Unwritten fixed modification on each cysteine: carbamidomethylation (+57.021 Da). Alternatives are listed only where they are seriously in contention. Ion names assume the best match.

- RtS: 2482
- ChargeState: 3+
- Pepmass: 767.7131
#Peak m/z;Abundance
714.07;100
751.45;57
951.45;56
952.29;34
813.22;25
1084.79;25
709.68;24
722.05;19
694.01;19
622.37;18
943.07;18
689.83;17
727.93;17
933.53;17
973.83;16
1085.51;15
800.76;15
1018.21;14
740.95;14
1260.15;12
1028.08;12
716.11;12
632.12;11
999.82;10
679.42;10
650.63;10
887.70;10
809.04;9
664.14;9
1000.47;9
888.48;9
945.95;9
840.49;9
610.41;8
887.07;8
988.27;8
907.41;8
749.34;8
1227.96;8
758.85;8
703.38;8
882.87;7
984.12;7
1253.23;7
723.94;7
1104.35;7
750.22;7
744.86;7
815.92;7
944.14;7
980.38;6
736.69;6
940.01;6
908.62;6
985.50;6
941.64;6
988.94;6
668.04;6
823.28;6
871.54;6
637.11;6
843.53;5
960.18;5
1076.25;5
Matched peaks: 622.37 (b6) | 840.49 (y8-H2O) | 887.07 (b16++) | 1000.47 (b18++) | 1085.51 (b20++)
Peptide candidates:
1) HNTVVASDEM[Oxidation]QQSVETILGLN (highly likely)
Calculated mass: 2300.0954 Da | Intensity explained: 7% | Cleavages seen: 4 of 20 | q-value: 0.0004 | Source protein: Threonine synthase (C8U37_11926, A0A2T5IDU3) | Protein positions: 475-495 | Organism: Trichococcus patagoniensis | Order taken from the database: H1-A6, S7-T16, G19-L20

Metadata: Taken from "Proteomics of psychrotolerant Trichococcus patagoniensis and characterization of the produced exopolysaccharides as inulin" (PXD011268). This one is from Trichococcus patagoniensis. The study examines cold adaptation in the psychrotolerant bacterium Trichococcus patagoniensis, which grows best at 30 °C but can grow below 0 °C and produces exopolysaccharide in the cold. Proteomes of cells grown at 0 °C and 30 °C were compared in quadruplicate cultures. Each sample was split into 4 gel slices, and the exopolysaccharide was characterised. The sample: strain: DSM 18806T; material: cells; treatment: growth at 30 °C; extract: French press lysate, in-gel tryptic digest; fraction: gel slice b. Digestion of the proteins employed trypsin. Precursors were fragmented using CID; instrument: LTQ Orbitrap. MS2 resolution: low (0.5 m/z tolerance).